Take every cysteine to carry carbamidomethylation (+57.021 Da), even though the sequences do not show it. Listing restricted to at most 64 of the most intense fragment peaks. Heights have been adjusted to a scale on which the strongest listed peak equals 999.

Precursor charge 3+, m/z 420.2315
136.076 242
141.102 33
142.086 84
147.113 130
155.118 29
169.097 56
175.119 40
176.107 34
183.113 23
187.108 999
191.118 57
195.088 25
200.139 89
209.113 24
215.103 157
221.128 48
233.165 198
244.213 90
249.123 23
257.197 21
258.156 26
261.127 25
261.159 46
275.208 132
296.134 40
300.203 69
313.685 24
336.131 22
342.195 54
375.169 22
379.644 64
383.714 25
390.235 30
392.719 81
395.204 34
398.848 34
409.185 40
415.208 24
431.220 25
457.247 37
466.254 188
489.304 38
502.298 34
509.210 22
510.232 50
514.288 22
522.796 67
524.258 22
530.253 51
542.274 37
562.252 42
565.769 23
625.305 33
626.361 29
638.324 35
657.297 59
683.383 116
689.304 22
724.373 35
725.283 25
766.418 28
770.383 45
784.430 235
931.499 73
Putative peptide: DVIFTGHVDKK
Estimated probability: 99%
Also possible: none
Mods: none
Elemental formula: C57H91N15O17
Error: +0.7 ppm
Bond coverage: 9 of 10
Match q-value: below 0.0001
Precursor neutral mass: 1257.673 Da
Residues the ladder does not order: D1-V2
Ion assignments: 147.113 -> y1 | 275.208 -> y2 | 390.235 -> y3 | 489.304 -> y4 | 626.361 -> y5 | 313.685 -> y5 2+ | 683.383 -> y6 | 342.195 -> y6 2+ | 784.430 -> y7 | 392.719 -> y7 2+ | 931.499 -> y8 | 466.254 -> y8 2+ | 522.796 -> y9 2+ | 215.103 -> b2 | 770.383 -> b7 | 257.197 -> y2-H2O | 766.418 -> y7-H2O | 383.714 -> y7-H2O 2+ | 514.288 -> y9-NH3 2+ | 457.247 -> b4-H2O | 187.108 -> a2 | 195.088 -> int(GH) | 221.128 -> int(FT-CO) | 233.165 -> int(IF-CO) | 249.123 -> int(FT) | 261.159 -> int(IF) | 296.134 -> int(TGH) | 395.204 -> int(TGHV) | 409.185 -> int(GHVD)

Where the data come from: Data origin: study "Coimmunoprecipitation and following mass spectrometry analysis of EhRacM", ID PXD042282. Sample species: Entamoeba histolytica HM-1:IMSS. Digestion enzyme: trypsin. Instrument | Orbitrap Fusion Lumos.